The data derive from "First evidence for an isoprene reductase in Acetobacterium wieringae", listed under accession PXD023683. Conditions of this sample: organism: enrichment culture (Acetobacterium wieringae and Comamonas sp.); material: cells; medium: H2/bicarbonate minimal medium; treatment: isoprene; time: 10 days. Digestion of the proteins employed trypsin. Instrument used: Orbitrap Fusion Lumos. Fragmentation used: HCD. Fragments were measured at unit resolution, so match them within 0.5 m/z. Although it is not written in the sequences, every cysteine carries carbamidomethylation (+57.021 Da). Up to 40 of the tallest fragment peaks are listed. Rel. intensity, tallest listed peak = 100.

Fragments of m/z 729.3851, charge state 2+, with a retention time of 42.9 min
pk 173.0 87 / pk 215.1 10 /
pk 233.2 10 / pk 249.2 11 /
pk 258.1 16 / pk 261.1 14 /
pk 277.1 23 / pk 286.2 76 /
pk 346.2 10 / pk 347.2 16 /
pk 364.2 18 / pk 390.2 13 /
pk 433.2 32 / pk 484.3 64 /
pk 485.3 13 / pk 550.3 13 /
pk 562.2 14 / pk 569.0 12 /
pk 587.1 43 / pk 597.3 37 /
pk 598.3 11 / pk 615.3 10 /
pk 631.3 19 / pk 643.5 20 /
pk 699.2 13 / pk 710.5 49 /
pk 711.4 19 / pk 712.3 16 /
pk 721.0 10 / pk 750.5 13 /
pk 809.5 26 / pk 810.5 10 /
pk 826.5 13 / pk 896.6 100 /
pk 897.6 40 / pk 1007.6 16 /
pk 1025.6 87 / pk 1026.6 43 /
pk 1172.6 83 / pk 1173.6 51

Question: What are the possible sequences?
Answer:
* [Carbamyl]-EIFESVLLHAEK [90%]

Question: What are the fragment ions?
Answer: 896.6 y8+ | 173.0 b1+ | 1025.6 y9+ | 1172.6 y10+ | 286.2 b2+ | 484.3 y4+ | 1173.6 y10+ M+1 | 710.5 y6+ | 587.1 y10++ | 1026.6 y9+ M+1 | 897.6 y8+ M+1 | 597.3 y5+ | 433.2 b3+ | 809.5 y7+ | 643.5 y11++ | 631.3 b5-H2O+ | 711.4 y6+ M+1 | 347.2 y3+ | 258.1 a2+ or y2-H2O+ | 1007.6 y9-H2O+ | 562.2 b4+ | 485.3 y4+ M+1 | 598.3 y5+ M+1 | 810.5 y7+ M+1

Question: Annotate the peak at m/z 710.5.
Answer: The m/z 710.5 peak is y6+, meaning the last 6 residues (LLHAEK), charge 1+.

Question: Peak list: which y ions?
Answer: y3, y4, y5, y6, y7, y8, y9, y10 and y11.

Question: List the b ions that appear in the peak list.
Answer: b1, b2, b3 and b4.